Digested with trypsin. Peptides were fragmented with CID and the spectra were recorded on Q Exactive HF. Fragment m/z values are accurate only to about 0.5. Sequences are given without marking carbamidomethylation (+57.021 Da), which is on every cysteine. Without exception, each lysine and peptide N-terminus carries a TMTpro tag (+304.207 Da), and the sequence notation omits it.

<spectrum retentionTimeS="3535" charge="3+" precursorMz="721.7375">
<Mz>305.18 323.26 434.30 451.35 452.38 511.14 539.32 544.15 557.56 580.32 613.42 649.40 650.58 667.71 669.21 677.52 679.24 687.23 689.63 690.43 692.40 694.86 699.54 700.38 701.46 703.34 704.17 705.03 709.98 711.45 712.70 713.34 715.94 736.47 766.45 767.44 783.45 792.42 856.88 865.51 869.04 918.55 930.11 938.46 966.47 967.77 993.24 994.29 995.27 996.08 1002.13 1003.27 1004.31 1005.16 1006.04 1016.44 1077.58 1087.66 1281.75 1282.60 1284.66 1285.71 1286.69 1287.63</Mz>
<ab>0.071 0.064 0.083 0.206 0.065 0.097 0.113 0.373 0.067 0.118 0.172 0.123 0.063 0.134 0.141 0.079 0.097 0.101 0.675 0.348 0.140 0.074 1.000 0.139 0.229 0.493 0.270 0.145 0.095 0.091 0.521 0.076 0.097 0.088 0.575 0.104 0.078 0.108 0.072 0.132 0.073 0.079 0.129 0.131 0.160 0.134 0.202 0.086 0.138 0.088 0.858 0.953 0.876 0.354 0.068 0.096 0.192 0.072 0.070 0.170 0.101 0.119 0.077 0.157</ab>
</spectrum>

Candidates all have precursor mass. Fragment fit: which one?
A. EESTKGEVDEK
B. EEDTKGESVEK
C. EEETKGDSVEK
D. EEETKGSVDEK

C. The b and y ion matches total 7 for A, 9 for B, 14 for C and 11 for D.

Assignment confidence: firm
Assignments: 434.30 (b1), 451.35 (y1), 452.38 (y1 iso1), 580.32 (y2), 613.42 (b5^2+), 679.24 (y3), 692.40 (b3), 699.54 (b7^2+), 715.94 (precursor-H2O^3+), 736.47 (y8^2+), 766.45 (y4), 767.44 (y4 iso1), 783.45 (b9-H2O^2+), 865.51 (y10^2+), 938.46 (y6), 1282.60 (b6)